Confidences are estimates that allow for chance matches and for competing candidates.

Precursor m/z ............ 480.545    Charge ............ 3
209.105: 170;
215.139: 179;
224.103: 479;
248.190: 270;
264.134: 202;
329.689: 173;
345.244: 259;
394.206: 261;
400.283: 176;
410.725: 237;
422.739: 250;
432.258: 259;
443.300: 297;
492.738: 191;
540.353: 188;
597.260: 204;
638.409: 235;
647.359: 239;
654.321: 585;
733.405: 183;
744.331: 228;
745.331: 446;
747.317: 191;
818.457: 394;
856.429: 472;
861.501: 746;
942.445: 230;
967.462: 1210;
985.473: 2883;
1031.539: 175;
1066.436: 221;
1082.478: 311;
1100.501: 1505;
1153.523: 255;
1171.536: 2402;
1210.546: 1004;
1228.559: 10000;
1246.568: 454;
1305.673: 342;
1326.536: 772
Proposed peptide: LGADES(+79.97)EEEGR(+6.02)R(+6.02)
Confidence in the match: secure, 99%
Other contenders: none
Intensity explained: 64%
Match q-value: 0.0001
Protein match: Nardilysin (NRDC, O43847)
Residues: 81-92
Organism: Homo sapiens
Precursor neutral mass: 1438.613 Da
Order not fixed by the main ion series: G2-S6, G10-R12
Fragment matches:
209.105: 170 ?;
215.139: 179 ?;
224.103: 479 ?;
248.190: 270 ?;
264.134: 202 ?;
329.689: 173 y(5) 2+;
345.244: 259 ?;
394.206: 261 y(6) 2+;
400.283: 176 y(3);
410.725: 237 ?;
422.739: 250 ?;
432.258: 259 ?;
443.300: 297 ?;
492.738: 191 ?;
540.353: 188 ?;
597.260: 204 ?;
638.409: 235 ?;
647.359: 239 ?;
654.321: 585 ?;
733.405: 183 ?;
744.331: 228 ?;
745.331: 446 ?;
747.317: 191 ?;
818.457: 394 ?;
856.429: 472 y(7)-H3PO4;
861.501: 746 ?;
942.445: 230 ?;
967.462: 1210 ?;
985.473: 2883 y(8)-H3PO4;
1031.539: 175 ?;
1066.436: 221 y(8)-NH3;
1082.478: 311 ?;
1100.501: 1505 y(9)-H3PO4;
1153.523: 255 ?;
1171.536: 2402 y(10)-H3PO4;
1210.546: 1004 ?;
1228.559: 10000 y(11)-H3PO4;
1246.568: 454 ?;
1305.673: 342 ?;
1326.536: 772 y(11)

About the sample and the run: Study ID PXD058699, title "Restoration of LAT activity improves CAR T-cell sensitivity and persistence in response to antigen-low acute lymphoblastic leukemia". The sample material stems from Homo sapiens. The protease used was trypsin. Source instrument: Q Exactive HF-X. Multiply charged fragments may be listed at their singly charged m/z, since the data were charge-deconvoluted.